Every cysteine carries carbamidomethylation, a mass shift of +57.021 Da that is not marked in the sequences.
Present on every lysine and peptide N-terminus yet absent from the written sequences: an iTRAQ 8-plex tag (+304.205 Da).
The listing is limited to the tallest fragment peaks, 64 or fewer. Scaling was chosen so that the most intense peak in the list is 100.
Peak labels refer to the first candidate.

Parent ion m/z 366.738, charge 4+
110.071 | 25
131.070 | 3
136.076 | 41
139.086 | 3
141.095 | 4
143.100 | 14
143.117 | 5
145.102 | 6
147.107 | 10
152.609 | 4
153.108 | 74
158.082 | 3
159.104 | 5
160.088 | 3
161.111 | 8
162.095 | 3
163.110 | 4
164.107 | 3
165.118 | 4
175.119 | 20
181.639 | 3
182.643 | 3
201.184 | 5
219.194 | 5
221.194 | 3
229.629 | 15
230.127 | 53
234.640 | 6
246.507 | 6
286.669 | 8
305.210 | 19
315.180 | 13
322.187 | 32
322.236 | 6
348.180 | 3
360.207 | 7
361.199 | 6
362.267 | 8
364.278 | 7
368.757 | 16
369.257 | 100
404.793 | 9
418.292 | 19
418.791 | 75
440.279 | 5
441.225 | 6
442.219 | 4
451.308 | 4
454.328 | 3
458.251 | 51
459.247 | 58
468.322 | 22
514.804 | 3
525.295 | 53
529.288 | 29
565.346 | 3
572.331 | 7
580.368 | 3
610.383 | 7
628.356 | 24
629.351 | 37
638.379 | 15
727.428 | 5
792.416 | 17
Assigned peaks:
- y1, 175.119
- y3^2+, 229.629
- whole tag, 305.210
- y2, 361.199
- b1^2+, 369.257
- b2^2+, 418.791
- y3-NH3, 441.225
- y3, 458.251
- y4, 529.288
- y5, 628.356
- y6, 727.428
Candidate peptides:
  KVVAPWR (confidence 99%)
Formula: C55[13C]14H114N18[15N]2O14
Monoisotopic mass: 1462.9234 Da
Share of listed intensity explained: 34%
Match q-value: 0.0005
Protein match: Uncharacterized protein (PTTT1_LOCUS13886, A0A8J9X509)
Residues: 244-250
Taxon: Phaeodactylum tricornutum
Neutral mass: 1462.923 Da
Order not shown by the fragments: none

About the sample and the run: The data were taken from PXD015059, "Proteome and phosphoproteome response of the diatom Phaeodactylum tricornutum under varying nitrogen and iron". The sample derives from Phaeodactylum tricornutum. Recorded for this sample: material: cells. The protease used was trypsin. Measured on LTQ Orbitrap Velos.